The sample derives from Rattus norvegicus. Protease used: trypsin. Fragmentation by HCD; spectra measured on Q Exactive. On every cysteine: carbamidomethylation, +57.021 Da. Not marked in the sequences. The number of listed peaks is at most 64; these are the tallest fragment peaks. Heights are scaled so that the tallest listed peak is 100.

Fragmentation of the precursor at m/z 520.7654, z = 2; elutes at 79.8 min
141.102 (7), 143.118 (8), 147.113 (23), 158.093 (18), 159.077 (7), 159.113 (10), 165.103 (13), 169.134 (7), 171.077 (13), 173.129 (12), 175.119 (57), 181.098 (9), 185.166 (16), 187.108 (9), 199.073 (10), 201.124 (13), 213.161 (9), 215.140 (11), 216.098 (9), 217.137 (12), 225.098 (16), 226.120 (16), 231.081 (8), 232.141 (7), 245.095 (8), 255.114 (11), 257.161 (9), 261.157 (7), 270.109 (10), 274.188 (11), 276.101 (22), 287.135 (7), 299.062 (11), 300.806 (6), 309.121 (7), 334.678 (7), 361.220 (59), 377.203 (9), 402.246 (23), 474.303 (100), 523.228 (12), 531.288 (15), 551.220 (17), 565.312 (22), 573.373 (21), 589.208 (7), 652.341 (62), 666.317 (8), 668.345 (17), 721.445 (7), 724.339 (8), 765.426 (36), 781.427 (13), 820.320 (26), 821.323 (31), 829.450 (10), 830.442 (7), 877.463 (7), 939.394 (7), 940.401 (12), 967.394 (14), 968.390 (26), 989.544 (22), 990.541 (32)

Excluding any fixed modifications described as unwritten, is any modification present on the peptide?
No, nothing to report.

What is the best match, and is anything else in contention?
SGMLSYGLGR (prob. 0.99)

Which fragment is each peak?
175.119 -> y1+; 232.141 -> y2+; 402.246 -> y4+; 565.312 -> y5+; 652.341 -> y6+; 765.426 -> y7+; 276.101 -> b3+; 158.093 -> y1-NH3+

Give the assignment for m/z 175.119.
The identity of the m/z 175.119 peak is y1+: the last residue (R), charge 1+.

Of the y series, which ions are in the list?
y1, y2, y4, y5, y6 and y7.

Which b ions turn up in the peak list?
b3.

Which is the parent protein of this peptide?
Lipid transferase CIDEB (Cideb, D3ZKI3), residues 157 to 166 (other genes whose proteins hold it: 1).